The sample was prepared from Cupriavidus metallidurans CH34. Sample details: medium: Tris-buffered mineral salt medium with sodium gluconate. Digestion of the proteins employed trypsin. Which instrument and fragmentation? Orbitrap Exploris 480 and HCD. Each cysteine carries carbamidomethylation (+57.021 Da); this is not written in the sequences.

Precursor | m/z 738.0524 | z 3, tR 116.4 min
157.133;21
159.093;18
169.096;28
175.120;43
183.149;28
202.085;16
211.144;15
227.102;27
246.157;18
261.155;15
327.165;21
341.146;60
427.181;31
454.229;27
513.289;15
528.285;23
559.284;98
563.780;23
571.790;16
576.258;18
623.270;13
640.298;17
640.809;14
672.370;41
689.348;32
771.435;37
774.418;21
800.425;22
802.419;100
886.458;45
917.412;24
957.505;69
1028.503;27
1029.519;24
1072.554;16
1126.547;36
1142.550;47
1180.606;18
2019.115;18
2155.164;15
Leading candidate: SNRW[Dioxidation]LLPENIADVLPSEAR (85%)
Formula: C96H154N28O32
Calculated mass: 2211.1284 Da
Matched intensity: 67%
Cleavages seen: 13 of 18
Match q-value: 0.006
Source protein: ATP phosphoribosyltransferase regulatory subunit (hisZ, Q1LLK0)
Residues: 2-20
Observed mass: 2211.135 Da
Order not shown by the fragments: S1-N2, R3-W4, P7-E8, P15-E17
Labelled peaks: [(159.093, "immonium W"), (175.120, "y1"), (183.149, "internal LP-CO"), (202.085, "b2"), (211.144, "internal LP"), (227.102, "internal PE"), (246.157, "y2"), (341.146, "internal PEN"), (454.229, "internal LPEN"), (559.284, "y5"), (571.790, "b9++"), (576.258, "b4"), (640.298, "internal PENIAD"), (672.370, "y6"), (689.348, "b5"), (771.435, "y7"), (802.419, "b6"), (886.458, "y8"), (957.505, "y9"), (1028.503, "b8"), (1142.550, "b9")]